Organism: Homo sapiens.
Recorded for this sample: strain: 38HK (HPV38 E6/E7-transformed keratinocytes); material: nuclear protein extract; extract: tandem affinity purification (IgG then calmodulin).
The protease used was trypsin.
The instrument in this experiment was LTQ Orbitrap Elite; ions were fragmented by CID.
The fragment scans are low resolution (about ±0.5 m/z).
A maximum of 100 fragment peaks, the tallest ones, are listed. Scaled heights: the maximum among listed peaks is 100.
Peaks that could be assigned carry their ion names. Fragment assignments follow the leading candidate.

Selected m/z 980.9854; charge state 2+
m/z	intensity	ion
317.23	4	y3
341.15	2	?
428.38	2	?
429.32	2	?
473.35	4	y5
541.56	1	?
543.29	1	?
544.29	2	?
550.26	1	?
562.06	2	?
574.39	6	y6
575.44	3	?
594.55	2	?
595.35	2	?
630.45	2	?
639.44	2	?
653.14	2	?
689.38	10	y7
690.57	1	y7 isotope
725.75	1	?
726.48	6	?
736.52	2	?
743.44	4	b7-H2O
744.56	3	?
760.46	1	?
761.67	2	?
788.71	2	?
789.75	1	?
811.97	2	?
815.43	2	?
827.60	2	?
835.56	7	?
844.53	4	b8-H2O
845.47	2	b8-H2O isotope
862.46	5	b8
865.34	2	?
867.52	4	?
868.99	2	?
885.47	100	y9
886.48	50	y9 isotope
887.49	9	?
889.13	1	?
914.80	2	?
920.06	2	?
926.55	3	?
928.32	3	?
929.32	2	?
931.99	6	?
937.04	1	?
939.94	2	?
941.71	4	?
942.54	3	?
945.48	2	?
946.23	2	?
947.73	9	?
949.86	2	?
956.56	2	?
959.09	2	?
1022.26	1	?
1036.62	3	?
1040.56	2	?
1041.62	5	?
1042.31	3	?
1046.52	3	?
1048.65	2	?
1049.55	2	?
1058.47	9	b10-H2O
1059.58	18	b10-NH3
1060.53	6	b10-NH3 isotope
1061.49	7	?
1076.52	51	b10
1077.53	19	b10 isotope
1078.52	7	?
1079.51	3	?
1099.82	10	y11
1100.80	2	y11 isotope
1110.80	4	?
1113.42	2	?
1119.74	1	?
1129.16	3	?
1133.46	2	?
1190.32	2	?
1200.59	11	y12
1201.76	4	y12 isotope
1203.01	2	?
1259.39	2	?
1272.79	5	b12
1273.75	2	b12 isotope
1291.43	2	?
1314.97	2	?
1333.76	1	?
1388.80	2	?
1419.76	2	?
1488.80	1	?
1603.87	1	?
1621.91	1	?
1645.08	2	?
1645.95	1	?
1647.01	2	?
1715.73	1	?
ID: [+57.0215]-GLLSDSMTDVPVDTGVAAR - 75%